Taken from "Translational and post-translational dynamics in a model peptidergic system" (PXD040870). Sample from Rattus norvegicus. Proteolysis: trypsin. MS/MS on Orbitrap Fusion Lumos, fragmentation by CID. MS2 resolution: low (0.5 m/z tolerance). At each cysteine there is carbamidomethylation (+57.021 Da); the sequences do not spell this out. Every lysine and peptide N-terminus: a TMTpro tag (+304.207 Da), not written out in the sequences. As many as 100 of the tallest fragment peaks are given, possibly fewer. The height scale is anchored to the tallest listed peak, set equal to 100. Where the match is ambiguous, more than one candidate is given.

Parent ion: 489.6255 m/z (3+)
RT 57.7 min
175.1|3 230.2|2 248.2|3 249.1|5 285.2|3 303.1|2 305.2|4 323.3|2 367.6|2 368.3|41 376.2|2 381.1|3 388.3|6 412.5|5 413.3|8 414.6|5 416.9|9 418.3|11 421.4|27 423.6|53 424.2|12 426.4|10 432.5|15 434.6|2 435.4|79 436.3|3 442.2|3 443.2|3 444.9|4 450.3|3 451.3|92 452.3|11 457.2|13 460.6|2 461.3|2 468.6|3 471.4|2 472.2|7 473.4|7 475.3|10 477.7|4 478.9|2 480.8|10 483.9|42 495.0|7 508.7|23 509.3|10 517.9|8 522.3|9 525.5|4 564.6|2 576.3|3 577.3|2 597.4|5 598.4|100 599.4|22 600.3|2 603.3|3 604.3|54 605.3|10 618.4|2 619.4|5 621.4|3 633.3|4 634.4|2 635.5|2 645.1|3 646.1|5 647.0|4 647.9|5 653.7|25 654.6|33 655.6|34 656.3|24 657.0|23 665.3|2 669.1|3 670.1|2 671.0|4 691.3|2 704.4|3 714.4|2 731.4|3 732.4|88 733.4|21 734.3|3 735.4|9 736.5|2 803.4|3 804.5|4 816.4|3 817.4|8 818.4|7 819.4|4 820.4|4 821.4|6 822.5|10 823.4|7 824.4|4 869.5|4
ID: LGEQHFK (confidence 99%)
Mods: only the fixed ones | Molecular formula: C55[13C]14H109N13[15N]4O17 | Calculated mass: 1465.8538 Da | Intensity explained: 56% | Bonds covered: 6 of 6 | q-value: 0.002 | Cleavage: one end was not made by the enzyme
Peaks accounted for: {"368.3": "y3^2+", "418.3": "b1", "426.4": "b5-H2O^2+", "432.5": "y4^2+", "435.4": "b5^2+", "451.3": "y1", "452.3": "y1 iso1", "457.2": "b2-H2O", "475.3": "b2", "483.9": "precursor-H2O^3+", "508.7": "b6^2+", "576.3": "a3", "598.4": "y2", "599.4": "y2 iso1", "604.3": "b3", "605.3": "b3 iso1", "732.4": "b4", "733.4": "b4 iso1", "735.4": "y3", "736.5": "y3 iso1", "869.5": "b5"}